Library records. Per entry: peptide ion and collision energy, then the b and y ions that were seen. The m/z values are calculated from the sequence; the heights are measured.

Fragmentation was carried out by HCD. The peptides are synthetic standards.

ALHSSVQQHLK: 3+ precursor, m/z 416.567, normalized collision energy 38
147.113,77 [y1];
185.128,14 [b2];
199.132,15 [y3^2+];
260.197,58 [y2];
322.187,100 [b3];
397.256,71 [y3];
409.219,32 [b4];
496.251,23 [b5];
525.314,20 [y4];
532.286,10 [y9^2+];
595.320,10 [b6];
653.373,28 [y5];
752.441,12 [y6];
839.473,11 [y7];
926.505,21 [y8]

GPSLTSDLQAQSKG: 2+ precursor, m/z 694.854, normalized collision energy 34
155.081,55 [b2];
204.134,19 [y2];
242.114,100 [b3];
291.166,35 [y3];
355.198,10 [b4];
419.225,23 [y4];
456.245,7 [b5];
490.262,47 [y5];
618.321,17 [y6];
657.338,2 [b13^2+];
658.304,4 [b7];
666.344,4 [y13^2+];
731.405,22 [y7];
771.388,3 [b8];
846.432,15 [y8];
899.447,2 [b9];
933.464,45 [y9];
970.484,1 [b10];
1034.511,63 [y10];
1147.595,13 [y11];
1234.627,18 [y12]

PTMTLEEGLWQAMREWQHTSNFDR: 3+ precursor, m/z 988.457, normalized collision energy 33
175.119,75 [y1];
199.108,56 [b2];
330.148,12 [b3];
431.196,24 [b4];
551.257,9 [y4];
638.289,10 [y5];
739.337,12 [y6];
876.396,18 [y7];
903.410,12 [y14^2+];
996.450,19 [y15^2+];
1004.454,8 [y8];
1052.992,14 [y16^2+];
1081.503,74 [y17^2+];
1146.024,44 [y18^2+];
1190.534,11 [y9];
1210.545,100 [y19^2+];
1267.088,48 [y20^2+];
1317.611,66 [y21^2+];
1319.576,10 [y10];
1383.132,25 [y22^2+];
1433.655,33 [y23^2+]

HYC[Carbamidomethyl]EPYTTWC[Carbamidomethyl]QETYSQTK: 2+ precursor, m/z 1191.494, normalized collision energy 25
248.160,19 [y2];
301.130,73 [b2];
463.251,26 [y4];
590.203,100 [b4];
626.314,13 [y5];
951.367,15 [b7];
1052.414,23 [b8];
1122.964,34 [y17^2+];
1144.494,22 [y9];
1238.494,25 [b9];
1330.573,28 [y10];
1431.621,23 [y11];
1792.785,84 [y14];
1921.827,22 [y15]

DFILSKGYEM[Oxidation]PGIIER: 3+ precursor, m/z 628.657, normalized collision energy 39
175.119,37 [y1];
263.103,64 [b2];
304.162,8 [y2];
342.706,8 [y6^2+];
376.187,15 [b3];
417.246,18 [y3];
489.271,2 [b4];
530.330,11 [y4];
562.276,1 [y9^2+];
576.303,1 [b5];
587.351,25 [y5];
654.834,6 [y11^2+];
684.404,100 [y6];
698.350,5 [y12^2+];
754.893,2 [y13^2+];
811.435,1 [y14^2+];
831.439,6 [y7];
855.426,1 [b15^2+];
924.483,1 [b8];
960.482,5 [y8];
1053.525,1 [b9];
1123.545,3 [y9];
1180.567,10 [y10];
1395.694,1 [y12]

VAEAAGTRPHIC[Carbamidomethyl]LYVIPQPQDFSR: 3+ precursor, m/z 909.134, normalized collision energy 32
171.113,16 [b2];
175.119,7 [y1];
300.155,8 [b3];
371.193,6 [b4];
409.219,14 [y3];
487.738,6 [y8^2+];
495.759,9 [b10^2+];
552.301,6 [b11^2+];
632.317,35 [b12^2+];
688.859,36 [b13^2+];
749.358,30 [y6];
756.400,33 [b8];
770.390,46 [b14^2+];
819.925,11 [b15^2+];
876.467,4 [b16^2+];
974.469,100 [y8];
990.512,7 [b10];
1087.553,19 [y9];
1103.596,8 [b11];
1142.586,8 [y19^2+];
1178.105,6 [y20^2+];
1186.621,11 [y10];
1213.624,7 [y21^2+];
1278.145,7 [y22^2+];
1349.685,8 [y11]

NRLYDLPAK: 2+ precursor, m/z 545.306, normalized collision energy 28
147.113,30 [y1];
218.150,7 [y2];
271.151,3 [b2];
272.160,1 [y5^2+];
315.203,59 [y3];
331.666,2 [b5^2+];
384.235,1 [b3];
388.208,4 [b6^2+];
428.287,71 [y4];
436.735,6 [b7^2+];
472.253,1 [b8^2+];
488.285,1 [y8^2+];
543.314,3 [y5];
547.299,3 [b4];
662.326,100 [b5];
706.377,2 [y6];
775.410,62 [b6];
819.461,3 [y7];
872.462,1 [b7];
943.500,22 [b8]